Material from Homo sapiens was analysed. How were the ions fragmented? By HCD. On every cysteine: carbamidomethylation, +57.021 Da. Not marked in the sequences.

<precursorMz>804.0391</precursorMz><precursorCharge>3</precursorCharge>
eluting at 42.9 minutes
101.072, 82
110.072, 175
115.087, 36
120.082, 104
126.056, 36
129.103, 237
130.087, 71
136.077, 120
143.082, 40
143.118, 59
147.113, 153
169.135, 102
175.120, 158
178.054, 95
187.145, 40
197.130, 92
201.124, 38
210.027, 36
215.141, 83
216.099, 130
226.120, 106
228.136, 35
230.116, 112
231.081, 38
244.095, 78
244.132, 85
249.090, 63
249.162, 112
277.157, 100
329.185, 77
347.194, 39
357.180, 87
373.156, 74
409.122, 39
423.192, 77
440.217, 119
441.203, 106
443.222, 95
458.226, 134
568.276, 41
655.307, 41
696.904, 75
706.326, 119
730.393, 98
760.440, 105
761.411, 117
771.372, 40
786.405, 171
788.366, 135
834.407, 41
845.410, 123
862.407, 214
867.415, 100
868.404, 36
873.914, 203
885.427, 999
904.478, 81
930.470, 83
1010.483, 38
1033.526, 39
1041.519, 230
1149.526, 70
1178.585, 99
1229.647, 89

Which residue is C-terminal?
Arginine, R.

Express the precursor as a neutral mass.
(m/z − 1.00728) × 3 = 2409.095 Da.

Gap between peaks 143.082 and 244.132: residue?
gap=101.050; residue=threonine (T); residue mass=101.048

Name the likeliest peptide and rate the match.
AATM[+15.9949]CIGPEGDLHGVPPGECAVR (99%)

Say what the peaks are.
175.120 y1+, 788.366 y7+, 885.427 y8+, 443.222 y8++, 1041.519 y10+, 1178.585 y11+, 845.410 y16++, 873.914 y17++, 930.470 y18++, 1010.483 y19++, 143.082 b2+, 244.132 b3+, 867.415 y8-H2O+, 868.404 y8-NH3+, 226.120 b3-H2O+, 373.156 b4-H2O+, 115.087 a2+, 169.135 internal VP-CO, 197.130 internal VP, 231.081 internal TM[+15.9949]-H2O, 249.090 internal TM[+15.9949], 409.122 internal TM[+15.9949]C, 110.072 imm H

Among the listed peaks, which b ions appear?
b2 and b3.